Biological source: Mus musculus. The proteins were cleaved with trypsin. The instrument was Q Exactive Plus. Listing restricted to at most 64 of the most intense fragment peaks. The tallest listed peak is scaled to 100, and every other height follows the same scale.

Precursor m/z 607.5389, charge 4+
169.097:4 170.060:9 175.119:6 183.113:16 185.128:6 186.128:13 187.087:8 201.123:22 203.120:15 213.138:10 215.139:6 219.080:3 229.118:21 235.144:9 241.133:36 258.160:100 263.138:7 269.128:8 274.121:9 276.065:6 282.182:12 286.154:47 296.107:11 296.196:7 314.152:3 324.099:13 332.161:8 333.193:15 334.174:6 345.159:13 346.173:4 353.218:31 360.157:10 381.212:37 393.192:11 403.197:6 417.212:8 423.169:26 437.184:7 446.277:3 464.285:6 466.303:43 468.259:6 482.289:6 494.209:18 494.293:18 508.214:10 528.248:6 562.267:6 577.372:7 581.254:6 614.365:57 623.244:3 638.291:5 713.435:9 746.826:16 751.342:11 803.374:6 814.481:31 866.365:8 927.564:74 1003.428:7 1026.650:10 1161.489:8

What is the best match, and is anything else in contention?
VEMVYSLLSMLGTHDKDDMSR (99%)

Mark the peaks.
ion	m/z
y1	175.12
y3	393.19
y4	508.21
y5	623.24
y6	751.34
y7	866.37
y8	1003.43
y10	1161.49
y10++	581.25
y13++	746.83
y14++	803.37
b2	229.12
b3	360.16
a2	201.12
a3	332.16

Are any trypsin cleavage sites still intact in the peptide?
1, after K16.